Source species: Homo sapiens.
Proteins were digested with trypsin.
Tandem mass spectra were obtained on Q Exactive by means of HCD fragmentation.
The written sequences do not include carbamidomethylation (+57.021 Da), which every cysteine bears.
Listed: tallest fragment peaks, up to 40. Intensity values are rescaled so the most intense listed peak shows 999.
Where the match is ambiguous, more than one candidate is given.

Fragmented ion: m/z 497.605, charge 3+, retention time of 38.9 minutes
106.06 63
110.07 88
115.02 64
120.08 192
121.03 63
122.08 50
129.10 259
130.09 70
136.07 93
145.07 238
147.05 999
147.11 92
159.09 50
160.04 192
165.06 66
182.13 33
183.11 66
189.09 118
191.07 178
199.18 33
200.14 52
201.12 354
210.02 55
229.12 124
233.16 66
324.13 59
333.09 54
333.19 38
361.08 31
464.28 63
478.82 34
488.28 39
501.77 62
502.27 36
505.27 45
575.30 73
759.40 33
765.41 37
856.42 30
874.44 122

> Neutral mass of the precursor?
By the relation M = (m/z − 1.00728) × 3, M is 1489.793 Da.

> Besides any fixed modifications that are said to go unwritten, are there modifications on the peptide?
No, none.

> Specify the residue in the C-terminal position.
K (lysine).

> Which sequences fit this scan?
DLLFKDSAHGFLK
Conf.: 0.99

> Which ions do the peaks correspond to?
147.11 = y1; 464.28 = y4; 759.40 = y7; 874.44 = y8; 501.77 = y9++; 575.30 = y10++; 229.12 = b2; 129.10 = y1-H2O; 130.09 = y1-NH3; 856.42 = y8-H2O; 201.12 = a2; 110.07 = imm H; 120.08 = imm F

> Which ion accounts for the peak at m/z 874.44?
Ion y8 is the peak at m/z 874.44: the last 8 residues (DSAHGFLK), charge 1+.

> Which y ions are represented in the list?
y1, y4, y7, y8, y9 and y10.

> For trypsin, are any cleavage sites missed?
1, on the C-terminal side of K5.

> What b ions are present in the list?
b2.